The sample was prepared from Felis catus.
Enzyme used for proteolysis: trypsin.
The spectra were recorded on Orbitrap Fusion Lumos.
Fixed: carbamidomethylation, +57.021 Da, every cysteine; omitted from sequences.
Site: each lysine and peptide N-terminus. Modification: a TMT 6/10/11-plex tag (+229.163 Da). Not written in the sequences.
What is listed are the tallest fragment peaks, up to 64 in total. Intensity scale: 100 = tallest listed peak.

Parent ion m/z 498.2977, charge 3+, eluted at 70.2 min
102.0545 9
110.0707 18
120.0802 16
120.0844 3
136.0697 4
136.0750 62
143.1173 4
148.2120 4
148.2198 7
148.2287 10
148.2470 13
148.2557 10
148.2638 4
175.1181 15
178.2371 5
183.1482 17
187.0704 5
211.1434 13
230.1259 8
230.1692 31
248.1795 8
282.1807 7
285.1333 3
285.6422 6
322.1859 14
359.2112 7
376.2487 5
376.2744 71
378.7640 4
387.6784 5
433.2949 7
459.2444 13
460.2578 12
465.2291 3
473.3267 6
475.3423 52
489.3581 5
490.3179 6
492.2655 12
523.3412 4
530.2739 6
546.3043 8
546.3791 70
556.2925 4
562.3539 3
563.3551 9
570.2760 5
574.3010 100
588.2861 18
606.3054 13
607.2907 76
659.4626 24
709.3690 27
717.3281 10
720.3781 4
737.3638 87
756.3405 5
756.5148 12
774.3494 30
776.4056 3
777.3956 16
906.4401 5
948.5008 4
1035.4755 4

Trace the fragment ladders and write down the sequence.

The precursor sits at m/z 498.2977 with charge 3+, so the neutral mass is 1491.871 Da.

y ions in order from the C-terminus, measured from water plus a proton (19.018):
y1 376.2744: +357.2566 = K(+229.16)
y2 475.3423: +99.0679 = V
y3 546.3791: +71.0368 = A
y4 659.4626: +113.0835 = L/I
y5 756.5148: +97.0522 = P
From the end of the y ladder to the whole peptide (MH+): 736.36 = a stretch of undetermined residues

For the b series, read from the N-terminus and start from a proton (1.007):
b1 359.2112: +358.2039 = E with the terminal +229.16
b2 460.2578: +101.0466 = T
b3 574.3010: +114.0432 = N
b4 737.3638: +163.0628 = Y

ETNYPLAVK matches; calculated mass 1491.870 Da. Caveat: nothing in these steps tells L from I.

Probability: 0.99
Fragment ions:
- 102.0545: imm. E
- 136.0750: imm. Y
- 183.1482: int(PL-CO)
- 211.1434: int(PL)
- 230.1692: cleaved tag
- 282.1807: int(PLA)
- 359.2112: b1
- 376.2744: y1
- 378.7640: y5^2
- 460.2578: b2
- 475.3423: y2
- 546.3043: a3
- 546.3791: y3
- 556.2925: b3-H2O
- 574.3010: b3
- 659.4626: y4
- 709.3690: a4
- 737.3638: b4
- 756.5148: y5